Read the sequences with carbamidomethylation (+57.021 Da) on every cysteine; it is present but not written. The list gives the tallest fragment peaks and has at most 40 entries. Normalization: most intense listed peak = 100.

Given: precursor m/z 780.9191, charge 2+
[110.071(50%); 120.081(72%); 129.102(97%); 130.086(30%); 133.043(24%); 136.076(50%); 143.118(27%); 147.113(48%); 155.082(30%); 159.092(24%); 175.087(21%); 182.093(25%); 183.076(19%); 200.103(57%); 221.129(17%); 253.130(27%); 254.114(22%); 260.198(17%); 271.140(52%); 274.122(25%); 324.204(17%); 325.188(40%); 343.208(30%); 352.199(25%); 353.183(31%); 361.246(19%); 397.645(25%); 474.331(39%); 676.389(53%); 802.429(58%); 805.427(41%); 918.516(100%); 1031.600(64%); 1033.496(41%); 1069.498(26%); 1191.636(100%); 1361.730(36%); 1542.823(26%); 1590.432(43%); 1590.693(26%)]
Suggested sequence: QAAVCLLESDLTLK [almost certain]
Formula: C67H117N17O23S | Calculated mass: 1559.8229 Da | Intensity explained: 62% | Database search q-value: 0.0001 | Neutral mass: 1559.824 Da
Peak labels: 918.52 y8 | 1191.64 y10 | 129.10 y1-18 | 1031.60 y9 | 200.10 b2 | 676.39 y6 | 271.14 b3 | 147.11 y1 | 805.43 y7 | 474.33 y4 | 1361.73 y12 | 353.18 b4-17 | 130.09 y1-17 | 253.13 b3-18 | 1069.50 b10-18 | 274.12 internal-CL | 352.20 b4-18 | 182.09 b2-18 | 133.04 imm(C(cam)) | 254.11 b3-17 | 361.25 y3 | 183.08 b2-17 | 260.20 y2

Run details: The sample analysed here came from Schistosoma mansoni. Sample conditions: material: esophageal fragment; time: adult, 45 days after mouse infection. The protease used was trypsin.